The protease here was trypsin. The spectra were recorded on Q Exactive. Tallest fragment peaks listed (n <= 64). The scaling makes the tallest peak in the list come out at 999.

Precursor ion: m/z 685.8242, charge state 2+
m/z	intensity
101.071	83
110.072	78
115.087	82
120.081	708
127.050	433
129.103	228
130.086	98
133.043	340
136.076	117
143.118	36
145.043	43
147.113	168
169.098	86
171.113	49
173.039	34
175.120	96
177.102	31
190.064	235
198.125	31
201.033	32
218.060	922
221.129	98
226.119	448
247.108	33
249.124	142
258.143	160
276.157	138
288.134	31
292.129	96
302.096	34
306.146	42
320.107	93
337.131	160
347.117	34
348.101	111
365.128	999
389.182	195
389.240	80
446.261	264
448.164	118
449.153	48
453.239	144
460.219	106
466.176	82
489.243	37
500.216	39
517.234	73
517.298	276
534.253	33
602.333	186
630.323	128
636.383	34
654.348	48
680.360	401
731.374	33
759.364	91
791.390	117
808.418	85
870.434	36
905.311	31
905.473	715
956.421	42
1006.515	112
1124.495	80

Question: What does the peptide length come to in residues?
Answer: 12 amino acid residues.

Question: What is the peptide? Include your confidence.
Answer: C(+57.02)GFTPQYAGLEK - 99%

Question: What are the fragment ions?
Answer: 147.11 = y1; 276.16 = y2; 389.24 = y3; 446.26 = y4; 517.30 = y5; 680.36 = y6; 808.42 = y7; 905.47 = y8; 453.24 = y8++; 1006.52 = y9; 218.06 = b2; 365.13 = b3; 466.18 = b4; 129.10 = y1-H2O; 130.09 = y1-NH3; 258.14 = y2-H2O; 791.39 = y7-NH3; 347.12 = b3-H2O; 448.16 = b4-H2O; 133.04 = a1; 190.06 = a2; 337.13 = a3; 143.12 = internal GL-CO; 171.11 = internal GL; 198.13 = internal PQ-CO; 221.13 = internal FT-CO; 226.12 = internal PQ; 249.12 = internal FT; 288.13 = internal GFT-H2O; 292.13 = internal QY; 306.15 = internal GFT; 389.18 = internal PQY; 460.22 = internal PQYA; 630.32 = internal PQYAGL; 101.07 = immonium Q; 120.08 = immonium F; 136.08 = immonium Y

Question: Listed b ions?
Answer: b2, b3 and b4.

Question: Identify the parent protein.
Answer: Glutathione peroxidase (NCU09534, Q7S060), residues 101 to 112.

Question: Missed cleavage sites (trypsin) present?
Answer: None were missed.